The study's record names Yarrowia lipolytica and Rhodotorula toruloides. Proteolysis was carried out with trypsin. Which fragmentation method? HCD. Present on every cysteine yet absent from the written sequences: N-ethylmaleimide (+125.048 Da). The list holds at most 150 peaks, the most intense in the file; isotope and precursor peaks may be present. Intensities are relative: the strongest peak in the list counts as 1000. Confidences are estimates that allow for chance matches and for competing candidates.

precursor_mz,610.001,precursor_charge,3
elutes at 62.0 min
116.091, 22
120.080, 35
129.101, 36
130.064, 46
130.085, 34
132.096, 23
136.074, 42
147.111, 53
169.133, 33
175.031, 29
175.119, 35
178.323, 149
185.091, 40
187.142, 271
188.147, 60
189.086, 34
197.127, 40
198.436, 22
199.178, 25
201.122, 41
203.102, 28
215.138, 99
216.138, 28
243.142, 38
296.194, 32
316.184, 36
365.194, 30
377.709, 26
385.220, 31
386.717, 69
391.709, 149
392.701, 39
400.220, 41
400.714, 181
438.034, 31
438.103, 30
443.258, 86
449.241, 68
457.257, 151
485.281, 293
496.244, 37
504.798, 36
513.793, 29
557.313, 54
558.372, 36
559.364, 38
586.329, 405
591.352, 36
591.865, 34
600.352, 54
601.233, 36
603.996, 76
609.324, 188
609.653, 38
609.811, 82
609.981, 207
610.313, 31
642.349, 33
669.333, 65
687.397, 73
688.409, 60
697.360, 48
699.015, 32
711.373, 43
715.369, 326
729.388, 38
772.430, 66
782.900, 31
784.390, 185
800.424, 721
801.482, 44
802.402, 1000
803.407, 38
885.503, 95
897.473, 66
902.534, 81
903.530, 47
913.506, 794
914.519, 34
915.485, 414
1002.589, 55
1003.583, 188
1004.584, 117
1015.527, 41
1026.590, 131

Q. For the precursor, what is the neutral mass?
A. First m/z − 1.00728, then × 3: 1826.981 Da.

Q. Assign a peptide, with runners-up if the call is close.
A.
#1 LRDGLSSAILSETPNVR: 99%

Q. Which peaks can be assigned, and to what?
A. y1 at 175.119 | internal LS at 201.122 | y4^2+ at 243.142 | b7^2+ at 365.194 | b3 at 385.220 | b8-H2O^2+ at 391.709 | y7-H2O^2+ at 392.701 | b8^2+ at 400.714 | y8-H2O^2+ at 449.241 | b9^2+ at 457.257 | y4 at 485.281 | b10-H2O^2+ at 504.798 | b10^2+ at 513.793 | b11^2+ at 557.313 | y5 at 586.329 | parent-H2O^3+ at 603.996 | b6 at 642.349 | y6-H2O at 697.360 | b7-H2O at 711.373 | y6 at 715.369 | b7 at 729.388 | a8 at 772.430 | y7-H2O at 784.390 | b8 at 800.424 | y7 at 802.402 | y7 iso1 at 803.407 | y8-H2O at 897.473 | b9 at 913.506 | y8 at 915.485 | b10 at 1026.590

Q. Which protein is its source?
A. vesicle-fusing ATPase (Rt10032_c07g3090, A0A511KFC3, Rhodotorula toruloides), residues 115 to 131 (other genes whose proteins hold it: 3).